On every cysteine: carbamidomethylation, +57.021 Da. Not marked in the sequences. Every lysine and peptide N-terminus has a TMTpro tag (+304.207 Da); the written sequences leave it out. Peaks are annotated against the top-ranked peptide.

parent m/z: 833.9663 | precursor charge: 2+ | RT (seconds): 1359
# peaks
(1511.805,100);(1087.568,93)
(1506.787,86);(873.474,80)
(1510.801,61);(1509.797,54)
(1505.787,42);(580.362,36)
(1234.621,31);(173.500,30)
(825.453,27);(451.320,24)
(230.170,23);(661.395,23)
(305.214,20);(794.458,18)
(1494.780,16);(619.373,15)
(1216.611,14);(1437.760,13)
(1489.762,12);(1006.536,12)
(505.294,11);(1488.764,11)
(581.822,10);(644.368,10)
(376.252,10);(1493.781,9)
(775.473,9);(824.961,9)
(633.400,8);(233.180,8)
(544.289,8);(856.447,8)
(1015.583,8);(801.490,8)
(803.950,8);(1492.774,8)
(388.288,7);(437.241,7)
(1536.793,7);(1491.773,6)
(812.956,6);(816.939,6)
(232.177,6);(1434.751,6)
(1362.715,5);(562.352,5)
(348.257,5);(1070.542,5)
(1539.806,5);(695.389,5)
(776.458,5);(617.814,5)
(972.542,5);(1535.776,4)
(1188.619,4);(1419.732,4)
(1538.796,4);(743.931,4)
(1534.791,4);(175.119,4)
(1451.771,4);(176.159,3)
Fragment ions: b(7)+ (1087.568), b(5)+ (873.474), y(2)+ (580.362), parent-NH3++ (825.453), y(1)+ (451.320), b(3)+ (661.395), tag ion (305.214), y(4)+ (794.458), b(8)+ (1216.611), y(6)+ (1006.536), b(2)+ (505.294), y(7)++ (581.822), b(3)-NH3+ (644.368), b(1)+ (376.252), parent-H2O++ (824.961), a(3)+ (633.400), b(7)++ (544.289), b(5)-NH3+ (856.447), b(5)++ (437.241), y(2)-H2O+ (562.352), a(1)+ (348.257), b(7)-NH3+ (1070.542), y(3)+ (695.389), b(6)+ (972.542), a(8)+ (1188.619)
Call: AERPDVDEK
Match probability: 99%
Monoisotopic mass: 1665.9183 Da
Precursor error: -0.1 ppm
Share of listed intensity explained: 41%
Backbone bonds with an ion: 7 of 8
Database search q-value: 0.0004

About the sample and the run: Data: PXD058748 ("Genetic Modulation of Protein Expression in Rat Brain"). The sample material stems from Rattus norvegicus. Conditions of this sample: material: whole brain. The peptides result from digestion with trypsin. The peptide ions were fragmented by HCD; the mass spectrometer was Orbitrap Fusion.